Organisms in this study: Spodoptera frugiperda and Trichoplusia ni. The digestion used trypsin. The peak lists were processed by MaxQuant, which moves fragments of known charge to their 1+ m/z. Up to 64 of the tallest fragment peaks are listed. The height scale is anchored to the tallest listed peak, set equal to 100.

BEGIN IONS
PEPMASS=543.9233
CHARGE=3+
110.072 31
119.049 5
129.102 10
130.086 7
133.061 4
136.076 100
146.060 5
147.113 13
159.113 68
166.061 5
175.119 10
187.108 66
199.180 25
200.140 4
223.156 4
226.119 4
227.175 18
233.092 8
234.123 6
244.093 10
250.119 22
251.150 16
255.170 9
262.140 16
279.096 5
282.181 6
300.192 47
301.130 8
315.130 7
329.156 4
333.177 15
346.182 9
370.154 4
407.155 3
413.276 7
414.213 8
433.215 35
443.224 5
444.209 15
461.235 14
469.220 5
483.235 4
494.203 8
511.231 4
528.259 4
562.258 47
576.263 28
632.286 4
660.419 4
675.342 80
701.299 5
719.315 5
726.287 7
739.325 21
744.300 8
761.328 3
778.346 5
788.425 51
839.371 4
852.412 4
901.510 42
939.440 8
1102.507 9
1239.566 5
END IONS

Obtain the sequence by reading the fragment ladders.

Precursor: m/z 543.9233; charge: 3+; neutral mass: 1628.748 Da.

y ladder (C-terminus first), start = water + proton (19.018):
y1 147.113: +128.095 = K
y2 262.140: +115.027 = D
y3 333.177: +71.037 = A
y4 461.235: +128.058 = Q
y5 576.263: +115.028 = D
y6 739.325: +163.062 = Y
y7 852.412: +113.087 = L/I
y8 939.440: +87.028 = S
y9 1102.507: +163.067 = Y
y10 1239.566: +137.059 = H
From the final y ion to the full peptide (MH+): 390.19 = residues not identified by this step

From the N-terminus, the b series, with one proton (1.007) as its origin:
b ion 528.259: +527.252 = residues not identified by this step
b ion 778.346: +250.087 = a mass that would fit S + Y

Together the steps give [390.19 Da]HYSLYDQADK, with each open stretch written as its mass. Mass does not tell L from I, so L stands for either.

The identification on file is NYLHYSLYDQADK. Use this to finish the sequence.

390.19 = NYL (calculated 390.190)
The peptide's calculated mass is 1628.747 Da.

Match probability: 0.99
Annotation: 147.113 -> y1; 262.140 -> y2; 333.177 -> y3; 461.235 -> y4; 576.263 -> y5; 739.325 -> y6; 852.412 -> y7; 939.440 -> y8; 1102.507 -> y9; 1239.566 -> y10; 528.259 -> b4; 778.346 -> b6; 129.102 -> y1-H2O; 130.086 -> y1-NH3; 443.224 -> y4-H2O; 444.209 -> y4-NH3; 511.231 -> b4-NH3; 761.328 -> b6-NH3; 250.119 -> a2; 315.130 -> DQA internal; 407.155 -> YDQ internal; 414.213 -> YLH internal; 110.072 -> imm(H); 136.076 -> imm(Y)